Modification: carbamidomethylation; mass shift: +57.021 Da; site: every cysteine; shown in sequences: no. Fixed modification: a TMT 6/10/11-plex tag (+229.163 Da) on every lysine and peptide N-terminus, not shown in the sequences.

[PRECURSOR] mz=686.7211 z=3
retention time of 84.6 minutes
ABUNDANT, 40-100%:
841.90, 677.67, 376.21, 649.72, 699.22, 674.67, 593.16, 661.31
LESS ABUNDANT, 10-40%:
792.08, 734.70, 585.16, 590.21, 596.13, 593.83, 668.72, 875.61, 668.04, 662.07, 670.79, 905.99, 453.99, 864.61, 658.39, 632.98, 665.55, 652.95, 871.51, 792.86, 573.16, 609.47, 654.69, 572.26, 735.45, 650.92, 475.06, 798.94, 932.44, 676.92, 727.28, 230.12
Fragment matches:
376.21	y1
475.06	y2
590.21	y3
661.31	y4
593.16	b8^2+
649.72	b9^2+
699.22	b10^2+
734.70	b11^2+
841.90	b13^2+
572.26	y3-H2O
792.08	b12^2+ or y12-H2O^2+
Peptide candidates:
- DIQDENQLLVADVK | 90%
Mods: only the fixed ones
Molecular formula: C84[13C]8H154N20[15N]2O30
Calculated mass: 2057.1410 Da
Precursor error: +0.2 ppm
Share of listed intensity explained: 47%
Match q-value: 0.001
Measured neutral mass: 2057.141 Da

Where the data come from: Material from Homo sapiens was analysed. Conditions of this sample: material: cells (streptavidin-enriched proximity-labeled proteins); genotype: doxycycline-inducible AT1R-APEX overexpression; extract: biotin-streptavidin enrichment; method: TMT multiplexed labeling, Orbitrap. Proteins were subjected to digestion with trypsin. The method of fragmentation was CID. Fragment m/z values are accurate only to about 0.5.